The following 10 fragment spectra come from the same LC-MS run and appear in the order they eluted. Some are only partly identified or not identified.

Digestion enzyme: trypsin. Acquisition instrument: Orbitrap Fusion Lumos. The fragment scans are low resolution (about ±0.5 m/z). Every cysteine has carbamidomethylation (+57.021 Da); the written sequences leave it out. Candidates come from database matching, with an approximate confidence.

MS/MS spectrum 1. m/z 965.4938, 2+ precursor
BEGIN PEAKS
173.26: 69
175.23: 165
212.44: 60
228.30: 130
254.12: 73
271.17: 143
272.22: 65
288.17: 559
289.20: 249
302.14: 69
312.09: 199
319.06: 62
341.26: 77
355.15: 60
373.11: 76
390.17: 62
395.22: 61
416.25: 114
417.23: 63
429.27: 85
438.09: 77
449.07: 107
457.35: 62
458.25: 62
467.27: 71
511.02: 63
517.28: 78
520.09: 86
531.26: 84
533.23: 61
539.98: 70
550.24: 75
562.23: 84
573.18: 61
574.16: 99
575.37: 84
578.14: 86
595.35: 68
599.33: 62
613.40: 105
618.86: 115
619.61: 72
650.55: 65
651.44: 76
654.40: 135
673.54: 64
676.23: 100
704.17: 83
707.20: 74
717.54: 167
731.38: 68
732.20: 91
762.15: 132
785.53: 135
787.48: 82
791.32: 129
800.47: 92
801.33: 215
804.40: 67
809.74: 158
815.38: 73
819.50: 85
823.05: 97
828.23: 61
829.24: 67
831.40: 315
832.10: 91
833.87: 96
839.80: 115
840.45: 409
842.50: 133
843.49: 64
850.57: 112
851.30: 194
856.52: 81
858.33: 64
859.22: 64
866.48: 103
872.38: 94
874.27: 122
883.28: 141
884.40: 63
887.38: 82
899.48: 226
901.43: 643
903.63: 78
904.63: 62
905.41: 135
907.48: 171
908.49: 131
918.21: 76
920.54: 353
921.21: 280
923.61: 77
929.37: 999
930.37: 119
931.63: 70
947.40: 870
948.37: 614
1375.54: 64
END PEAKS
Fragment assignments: 175.23 (y1) | 288.17 (y2) | 517.28 (y4) | 574.16 (y5) | 787.48 (y7) | 901.43 (y8) | 858.33 (b7) | 929.37 (b8) | 599.33 (b5-H2O) | 840.45 (b7-H2O) | 390.17 (a3) | 271.17 (y2-NH3 or b2-H2O) | 930.37 (b8 iso1)
Likeliest peptide: QCEQAQLAVNNVGQTLR with an M+1 precursor
Estimated probability: 0.90
Chemical formula: C78H133N27O28S
Calculated mass: 1927.9534 Da
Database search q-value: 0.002

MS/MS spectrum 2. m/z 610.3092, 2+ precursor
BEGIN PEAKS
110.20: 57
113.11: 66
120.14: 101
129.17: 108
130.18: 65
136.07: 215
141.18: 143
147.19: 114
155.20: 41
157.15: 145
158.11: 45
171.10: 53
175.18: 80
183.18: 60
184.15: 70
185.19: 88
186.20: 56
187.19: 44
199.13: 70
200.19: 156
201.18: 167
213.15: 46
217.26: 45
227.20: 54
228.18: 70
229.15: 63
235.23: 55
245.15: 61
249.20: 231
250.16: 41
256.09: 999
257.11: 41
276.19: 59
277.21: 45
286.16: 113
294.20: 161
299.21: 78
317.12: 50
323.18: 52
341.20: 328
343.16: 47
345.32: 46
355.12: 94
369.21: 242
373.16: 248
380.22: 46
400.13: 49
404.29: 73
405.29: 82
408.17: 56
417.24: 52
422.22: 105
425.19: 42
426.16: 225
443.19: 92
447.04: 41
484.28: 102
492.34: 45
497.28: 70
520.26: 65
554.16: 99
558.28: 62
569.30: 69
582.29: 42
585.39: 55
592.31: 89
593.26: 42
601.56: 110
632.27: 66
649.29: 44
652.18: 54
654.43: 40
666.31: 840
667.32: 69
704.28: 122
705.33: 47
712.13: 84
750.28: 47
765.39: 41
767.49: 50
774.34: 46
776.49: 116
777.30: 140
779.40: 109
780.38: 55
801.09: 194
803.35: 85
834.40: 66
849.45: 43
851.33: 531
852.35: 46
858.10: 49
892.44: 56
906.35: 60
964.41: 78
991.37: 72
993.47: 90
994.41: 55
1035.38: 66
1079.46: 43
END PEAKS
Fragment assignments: 147.19 (y1) | 294.20 (y2) | 422.22 (y3) | 569.30 (y4) | 666.31 (y5) | 851.33 (y7) | 1079.46 (y9) | 141.18 (b2) | 256.09 (b3) | 369.21 (b4) | 426.16 (b5) | 554.16 (b6) | 129.17 (y1-H2O) | 276.19 (y2-H2O) | 404.29 (y3-H2O) | 405.29 (y3-NH3) | 649.29 (y5-NH3) | 834.40 (y7-NH3) | 408.17 (b5-H2O) | 113.11 (a2) | 228.18 (a3) | 341.20 (a4) | 601.56 (precursor-H2O++) | 120.14 (Imm-F) | 667.32 (y5 iso1) | 852.35 (y7 iso1)
Likeliest peptide: (+26)-GGDLGQPFQFK
Estimated probability: 0.90
Calculated mass: 1218.6033 Da
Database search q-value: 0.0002

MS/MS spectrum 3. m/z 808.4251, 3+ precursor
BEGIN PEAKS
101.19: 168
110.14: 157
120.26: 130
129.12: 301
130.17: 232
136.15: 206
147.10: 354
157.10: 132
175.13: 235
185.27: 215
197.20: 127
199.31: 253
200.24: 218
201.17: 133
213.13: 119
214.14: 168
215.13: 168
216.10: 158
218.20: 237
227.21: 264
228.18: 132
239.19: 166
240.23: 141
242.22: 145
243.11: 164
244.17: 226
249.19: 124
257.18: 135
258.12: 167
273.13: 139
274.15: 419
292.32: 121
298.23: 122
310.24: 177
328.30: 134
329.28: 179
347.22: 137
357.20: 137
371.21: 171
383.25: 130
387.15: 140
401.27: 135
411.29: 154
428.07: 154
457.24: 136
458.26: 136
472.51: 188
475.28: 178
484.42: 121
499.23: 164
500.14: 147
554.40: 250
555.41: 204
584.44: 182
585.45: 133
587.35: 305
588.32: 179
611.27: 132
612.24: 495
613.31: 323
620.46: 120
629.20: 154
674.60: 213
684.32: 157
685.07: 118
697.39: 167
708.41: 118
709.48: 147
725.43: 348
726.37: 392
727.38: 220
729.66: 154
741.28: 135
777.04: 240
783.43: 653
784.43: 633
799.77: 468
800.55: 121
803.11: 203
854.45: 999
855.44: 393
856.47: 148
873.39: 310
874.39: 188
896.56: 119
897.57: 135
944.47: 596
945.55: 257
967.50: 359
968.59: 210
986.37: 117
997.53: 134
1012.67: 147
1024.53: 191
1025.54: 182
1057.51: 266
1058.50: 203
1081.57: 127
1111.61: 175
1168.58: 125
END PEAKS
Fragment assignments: 147.10 (y1) | 347.22 (y3) | 475.28 (y4) | 258.12 (b2) | 371.21 (b3) | 328.30 (b5++) | 726.37 (b6) | 854.45 (b7) | 967.50 (b8) | 484.42 (b8++) | 1081.57 (b9) | 799.77 (b14++) | 873.39 (b15++) | 129.12 (y1-H2O) | 457.24 (y4-H2O) | 708.41 (b6-H2O) | 120.26 (Imm-F) | 855.44 (b7 iso1) | 968.59 (b8 iso1)
Likeliest peptide: EQIRQAQINGLEM(ox)AFLSKAEK with an M+3 precursor
Estimated probability: 0.85
Chemical formula: C104H174N30O34S
Calculated mass: 2419.2529 Da
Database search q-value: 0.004

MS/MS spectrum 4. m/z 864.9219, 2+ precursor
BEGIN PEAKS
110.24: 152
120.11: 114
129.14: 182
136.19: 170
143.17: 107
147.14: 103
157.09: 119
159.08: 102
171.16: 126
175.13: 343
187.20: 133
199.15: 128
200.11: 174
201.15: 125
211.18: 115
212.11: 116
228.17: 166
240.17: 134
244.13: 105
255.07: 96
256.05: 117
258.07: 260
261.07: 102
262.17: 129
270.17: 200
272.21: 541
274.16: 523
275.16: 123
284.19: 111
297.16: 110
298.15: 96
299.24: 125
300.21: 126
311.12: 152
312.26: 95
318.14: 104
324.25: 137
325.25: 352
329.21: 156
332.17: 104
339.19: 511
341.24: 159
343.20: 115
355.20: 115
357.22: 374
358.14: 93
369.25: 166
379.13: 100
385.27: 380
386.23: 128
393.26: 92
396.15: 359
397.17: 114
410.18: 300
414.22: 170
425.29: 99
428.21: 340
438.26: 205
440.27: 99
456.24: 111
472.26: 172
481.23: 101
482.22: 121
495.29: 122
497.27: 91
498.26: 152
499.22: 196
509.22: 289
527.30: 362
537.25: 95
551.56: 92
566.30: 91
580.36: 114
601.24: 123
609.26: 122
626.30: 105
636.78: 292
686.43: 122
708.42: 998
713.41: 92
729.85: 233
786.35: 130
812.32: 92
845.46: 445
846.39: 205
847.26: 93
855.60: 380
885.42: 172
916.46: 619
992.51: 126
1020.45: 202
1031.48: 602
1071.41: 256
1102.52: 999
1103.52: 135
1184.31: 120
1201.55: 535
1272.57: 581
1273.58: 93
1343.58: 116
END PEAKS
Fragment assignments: 175.13 (y1) | 1343.58 (y10) | 272.21 (b3) | 385.27 (b4) | 472.26 (b5) | 601.24 (b6) | 885.42 (b8) | 157.09 (y1-H2O) | 244.13 (a3) | 357.22 (a4) | 855.60 (precursor-H2O++) | 110.24 (Imm-H) | 120.11 (Imm-F) | 386.23 (b4 iso1)
Likeliest peptide: EAALSEFHFARM(ox)FR with an M+1 precursor
Estimated probability: 0.65
Other candidates: DGASTLLWFEHPAER, probability 0.15
More than one sequence is compatible with the scan.

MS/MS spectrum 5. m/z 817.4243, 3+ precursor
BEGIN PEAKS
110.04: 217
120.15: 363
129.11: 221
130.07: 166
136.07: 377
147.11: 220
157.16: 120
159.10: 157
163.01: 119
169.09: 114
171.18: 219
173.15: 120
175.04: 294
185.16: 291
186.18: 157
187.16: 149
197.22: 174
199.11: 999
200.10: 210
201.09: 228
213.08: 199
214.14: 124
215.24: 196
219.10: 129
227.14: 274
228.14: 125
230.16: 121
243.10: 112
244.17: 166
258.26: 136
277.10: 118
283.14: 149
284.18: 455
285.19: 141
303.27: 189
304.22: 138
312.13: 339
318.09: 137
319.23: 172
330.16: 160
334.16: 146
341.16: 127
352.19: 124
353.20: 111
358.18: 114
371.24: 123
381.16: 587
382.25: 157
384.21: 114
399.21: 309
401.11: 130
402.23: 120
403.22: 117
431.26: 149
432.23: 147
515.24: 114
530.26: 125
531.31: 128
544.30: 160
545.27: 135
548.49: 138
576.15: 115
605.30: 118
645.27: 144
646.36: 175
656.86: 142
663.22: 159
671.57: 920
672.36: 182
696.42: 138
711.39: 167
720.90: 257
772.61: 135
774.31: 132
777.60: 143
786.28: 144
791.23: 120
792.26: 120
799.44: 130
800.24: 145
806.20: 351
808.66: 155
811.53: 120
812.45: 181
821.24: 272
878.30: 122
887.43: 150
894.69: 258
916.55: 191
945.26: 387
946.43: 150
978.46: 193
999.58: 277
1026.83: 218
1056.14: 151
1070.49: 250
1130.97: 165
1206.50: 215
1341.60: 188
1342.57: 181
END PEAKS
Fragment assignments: 147.11 (y1) | 303.27 (y2) | 531.31 (y4) | 646.36 (y5) | 671.57 (y12++) | 720.90 (y13++) | 777.60 (y14++) | 821.24 (y15++) | 945.26 (y17++) | 1026.83 (y18++) | 199.11 (b2) | 312.13 (b3) | 399.21 (b4) | 663.22 (b6) | 696.42 (b13++) | 129.11 (y1-H2O) | 645.27 (b6-H2O) | 284.18 (a3) | 381.16 (b4-H2O or y6++) | 811.53 (precursor-H2O+++) | 120.15 (Imm-F) | 136.07 (Imm-Y)
Likeliest peptide: (+26)-DGISYTFSIVPNALGKDDEVRK
Estimated probability: 0.90
Calculated mass: 2449.2489 Da
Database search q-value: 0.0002

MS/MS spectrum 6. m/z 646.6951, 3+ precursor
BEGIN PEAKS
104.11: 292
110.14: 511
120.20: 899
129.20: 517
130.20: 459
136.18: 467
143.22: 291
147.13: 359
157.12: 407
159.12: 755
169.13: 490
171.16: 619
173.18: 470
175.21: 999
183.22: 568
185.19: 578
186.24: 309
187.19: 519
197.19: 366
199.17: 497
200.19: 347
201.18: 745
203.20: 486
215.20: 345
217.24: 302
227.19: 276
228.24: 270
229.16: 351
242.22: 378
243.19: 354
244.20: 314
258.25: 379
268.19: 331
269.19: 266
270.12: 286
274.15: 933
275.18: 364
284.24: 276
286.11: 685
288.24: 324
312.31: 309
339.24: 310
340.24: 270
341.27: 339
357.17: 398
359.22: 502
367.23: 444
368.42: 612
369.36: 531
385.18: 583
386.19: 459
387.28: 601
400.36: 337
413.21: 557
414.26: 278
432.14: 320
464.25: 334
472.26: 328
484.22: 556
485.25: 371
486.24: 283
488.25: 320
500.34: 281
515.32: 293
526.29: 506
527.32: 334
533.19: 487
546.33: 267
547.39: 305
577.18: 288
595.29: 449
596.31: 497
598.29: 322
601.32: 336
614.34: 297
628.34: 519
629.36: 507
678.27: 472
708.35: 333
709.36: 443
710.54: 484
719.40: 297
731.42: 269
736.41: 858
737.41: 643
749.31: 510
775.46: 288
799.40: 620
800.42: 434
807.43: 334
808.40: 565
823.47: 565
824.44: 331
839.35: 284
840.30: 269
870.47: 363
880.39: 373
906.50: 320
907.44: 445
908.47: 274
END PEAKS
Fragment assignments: 175.21 (y1) | 288.24 (y2) | 387.28 (y3) | 500.34 (y4) | 628.34 (y5) | 258.25 (b2) | 719.40 (b13++) | 270.12 (y2-H2O)
Likeliest peptide: QEAPEKIIDLGDQIVIR with an M+1 precursor
Estimated probability: 0.45

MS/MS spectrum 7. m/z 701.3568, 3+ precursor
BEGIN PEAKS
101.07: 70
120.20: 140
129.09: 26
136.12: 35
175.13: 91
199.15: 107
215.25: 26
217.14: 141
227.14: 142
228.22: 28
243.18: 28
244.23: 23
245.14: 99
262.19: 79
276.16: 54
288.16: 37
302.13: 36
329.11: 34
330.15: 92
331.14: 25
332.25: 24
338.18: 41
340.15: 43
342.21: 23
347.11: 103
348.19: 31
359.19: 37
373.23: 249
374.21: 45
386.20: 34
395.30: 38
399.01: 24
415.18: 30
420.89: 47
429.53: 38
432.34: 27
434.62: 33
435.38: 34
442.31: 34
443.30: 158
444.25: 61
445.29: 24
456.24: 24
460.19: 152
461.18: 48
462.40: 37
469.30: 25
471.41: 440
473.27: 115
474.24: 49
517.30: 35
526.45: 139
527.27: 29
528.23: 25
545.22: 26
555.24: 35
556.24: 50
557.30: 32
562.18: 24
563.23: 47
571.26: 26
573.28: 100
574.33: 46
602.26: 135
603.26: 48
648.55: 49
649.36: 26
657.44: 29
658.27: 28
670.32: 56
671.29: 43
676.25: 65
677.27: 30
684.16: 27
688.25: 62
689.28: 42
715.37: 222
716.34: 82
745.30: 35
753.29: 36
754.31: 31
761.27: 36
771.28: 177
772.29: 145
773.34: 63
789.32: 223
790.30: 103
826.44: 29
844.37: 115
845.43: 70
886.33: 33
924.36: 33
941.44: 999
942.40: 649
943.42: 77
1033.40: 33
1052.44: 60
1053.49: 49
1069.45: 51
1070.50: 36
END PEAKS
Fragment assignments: 175.13 (y1) | 288.16 (y2) | 359.19 (y3) | 473.27 (y4) | 602.26 (y5) | 715.37 (y6) | 844.37 (y7) | 941.44 (y8) | 471.41 (y8++) | 1069.45 (y9) | 347.11 (b2) | 460.19 (b3) | 573.28 (b4) | 688.25 (b5) | 789.32 (b6) | 886.33 (b7) | 1033.40 (b8) | 342.21 (y3-NH3) | 456.24 (y4-NH3) | 826.44 (y7-H2O) | 526.45 (y9-H2O++) | 329.11 (b2-H2O) | 330.15 (b2-NH3) | 555.24 (b4-H2O) | 556.24 (b4-NH3) | 670.32 (b5-H2O) | 771.28 (b6-H2O) | 101.07 (a1) | 120.20 (Imm-F) | 461.18 (b3 iso1) | 474.24 (y4 iso1) | 574.33 (b4 iso1) | 603.26 (y5 iso1) | 716.34 (y6 iso1) | 790.30 (b6 iso1) | 845.43 (y7 iso1) | 942.40 (y8 iso1) | 1070.50 (y9 iso1)
Likeliest peptide: QW(diox)IIDTPFQPELENAIR
Estimated probability: 0.90
Chemical formula: C95H144N24O30
Calculated mass: 2101.0480 Da
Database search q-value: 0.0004

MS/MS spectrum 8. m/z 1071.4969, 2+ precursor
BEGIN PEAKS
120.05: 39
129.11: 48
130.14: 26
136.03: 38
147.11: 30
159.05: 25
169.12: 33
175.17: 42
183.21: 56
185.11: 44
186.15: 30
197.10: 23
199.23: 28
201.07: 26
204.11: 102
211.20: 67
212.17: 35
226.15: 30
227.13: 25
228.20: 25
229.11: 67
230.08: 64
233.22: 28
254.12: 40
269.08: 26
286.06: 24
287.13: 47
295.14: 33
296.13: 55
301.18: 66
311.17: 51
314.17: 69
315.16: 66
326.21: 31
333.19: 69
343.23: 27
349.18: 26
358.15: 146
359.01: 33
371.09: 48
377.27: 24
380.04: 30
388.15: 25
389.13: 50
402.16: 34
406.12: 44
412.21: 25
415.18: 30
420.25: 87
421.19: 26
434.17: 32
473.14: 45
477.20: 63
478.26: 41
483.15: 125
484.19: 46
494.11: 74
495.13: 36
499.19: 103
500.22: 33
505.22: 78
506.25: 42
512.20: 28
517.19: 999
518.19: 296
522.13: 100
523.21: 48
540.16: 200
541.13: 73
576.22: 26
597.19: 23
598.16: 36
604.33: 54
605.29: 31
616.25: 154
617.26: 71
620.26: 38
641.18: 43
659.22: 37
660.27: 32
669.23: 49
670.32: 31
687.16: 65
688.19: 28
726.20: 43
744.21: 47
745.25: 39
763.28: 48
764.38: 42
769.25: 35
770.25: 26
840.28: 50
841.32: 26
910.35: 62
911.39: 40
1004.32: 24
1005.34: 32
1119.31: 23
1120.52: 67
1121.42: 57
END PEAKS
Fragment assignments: 147.11 (y1) | 204.11 (y2) | 333.19 (y3) | 420.25 (y4) | 517.19 (y5) | 616.25 (y6) | 763.28 (y7) | 910.35 (y8) | 1120.52 (y10) | 201.07 (b2) | 483.15 (b6) | 540.16 (b7) | 687.16 (b8) | 744.21 (b9) | 1119.31 (b12) | 402.16 (y4-H2O) | 499.19 (y5-H2O) | 254.12 (b3-H2O) | 311.17 (b4-H2O) | 522.13 (b7-H2O) | 669.23 (b8-H2O) | 726.20 (b9-H2O) | 1004.32 (b11-H2O) | 1005.34 (b11-NH3) | 301.18 (a4) | 512.20 (a7) | 659.22 (a8) | 120.05 (Imm-F) | 136.03 (Imm-Y) | 421.19 (y4 iso1) | 484.19 (b6 iso1) | 518.19 (y5 iso1) | 541.13 (b7 iso1) | 617.26 (y6 iso1) | 688.19 (b8 iso1) | 911.39 (y8 iso1) | 1121.42 (y10 iso1)
Likeliest peptide: EAAGN(-nh3)GGFGYDPIFFVPSEGK
Estimated probability: 0.70

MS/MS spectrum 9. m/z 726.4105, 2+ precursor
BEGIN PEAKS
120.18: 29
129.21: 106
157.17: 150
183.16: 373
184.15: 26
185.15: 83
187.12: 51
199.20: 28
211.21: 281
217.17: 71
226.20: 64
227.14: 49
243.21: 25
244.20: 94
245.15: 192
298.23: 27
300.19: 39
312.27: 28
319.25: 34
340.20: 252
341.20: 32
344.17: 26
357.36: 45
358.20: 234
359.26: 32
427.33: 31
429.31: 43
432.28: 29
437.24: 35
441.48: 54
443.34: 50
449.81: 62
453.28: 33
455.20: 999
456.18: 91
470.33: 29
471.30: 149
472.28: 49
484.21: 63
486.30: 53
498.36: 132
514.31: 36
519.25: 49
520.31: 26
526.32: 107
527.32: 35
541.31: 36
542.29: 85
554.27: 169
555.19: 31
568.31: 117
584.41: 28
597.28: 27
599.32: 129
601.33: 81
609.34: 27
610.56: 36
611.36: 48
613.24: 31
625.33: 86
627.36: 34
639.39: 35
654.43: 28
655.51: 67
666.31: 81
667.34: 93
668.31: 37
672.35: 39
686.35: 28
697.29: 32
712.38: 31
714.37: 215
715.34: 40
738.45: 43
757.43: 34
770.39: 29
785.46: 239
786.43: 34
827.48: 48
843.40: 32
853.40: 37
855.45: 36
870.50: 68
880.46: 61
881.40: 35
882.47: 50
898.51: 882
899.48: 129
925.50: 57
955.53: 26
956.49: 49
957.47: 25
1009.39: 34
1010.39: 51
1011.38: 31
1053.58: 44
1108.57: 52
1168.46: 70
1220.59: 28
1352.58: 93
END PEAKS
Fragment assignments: none made
Likeliest peptide: unassigned

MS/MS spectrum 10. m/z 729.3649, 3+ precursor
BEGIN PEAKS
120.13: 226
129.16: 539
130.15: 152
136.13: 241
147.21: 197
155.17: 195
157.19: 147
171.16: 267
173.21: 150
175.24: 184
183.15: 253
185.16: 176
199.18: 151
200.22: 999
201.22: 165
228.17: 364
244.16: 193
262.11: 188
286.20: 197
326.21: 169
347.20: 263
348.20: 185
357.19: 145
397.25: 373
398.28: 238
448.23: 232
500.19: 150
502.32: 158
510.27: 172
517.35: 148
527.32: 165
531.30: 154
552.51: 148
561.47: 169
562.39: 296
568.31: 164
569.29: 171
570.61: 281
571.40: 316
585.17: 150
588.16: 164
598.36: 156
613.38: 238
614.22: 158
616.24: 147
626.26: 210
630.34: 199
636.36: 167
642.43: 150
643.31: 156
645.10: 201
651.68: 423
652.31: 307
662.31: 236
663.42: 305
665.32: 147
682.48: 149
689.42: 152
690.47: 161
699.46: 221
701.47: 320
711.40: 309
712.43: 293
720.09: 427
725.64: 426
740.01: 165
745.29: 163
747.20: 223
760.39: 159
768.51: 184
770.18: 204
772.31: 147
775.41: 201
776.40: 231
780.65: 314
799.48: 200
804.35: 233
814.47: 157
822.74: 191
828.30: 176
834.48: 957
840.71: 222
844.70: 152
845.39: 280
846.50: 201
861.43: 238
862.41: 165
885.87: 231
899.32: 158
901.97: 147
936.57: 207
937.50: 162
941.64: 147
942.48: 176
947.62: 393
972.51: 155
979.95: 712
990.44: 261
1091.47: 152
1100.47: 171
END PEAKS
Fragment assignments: none made
Likeliest peptide: unidentified